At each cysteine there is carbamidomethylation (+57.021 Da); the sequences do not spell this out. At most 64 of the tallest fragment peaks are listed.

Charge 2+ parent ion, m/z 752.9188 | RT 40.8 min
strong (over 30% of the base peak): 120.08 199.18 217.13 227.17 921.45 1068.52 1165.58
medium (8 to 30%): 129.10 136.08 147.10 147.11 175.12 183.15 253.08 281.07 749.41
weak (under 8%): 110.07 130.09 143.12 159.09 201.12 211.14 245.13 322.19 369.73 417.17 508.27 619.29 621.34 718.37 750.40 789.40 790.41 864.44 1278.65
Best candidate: LIIPFGDQLWFR
Match probability: 99%
Runners-up: none
Error: -0.5 ppm | Cleavages seen: 10 of 11 | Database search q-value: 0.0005
Peak assignments: 120.08 [Imm-F], 159.09 [Imm-W], 175.12 [y1], 183.15 [internal-IP-CO], 199.18 [a2], 211.14 [internal-IP], 217.13 [internal-PF-CO], 227.17 [b2], 245.13 [internal-PF], 322.19 [y2], 417.17 [internal-PFGD], 508.27 [y3], 621.34 [y4], 749.41 [y5], 864.44 [y6], 921.45 [y7], 1068.52 [y8], 1165.58 [y9], 1278.65 [y10]

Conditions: Protease used: trypsin. Data were collected on Q Exactive.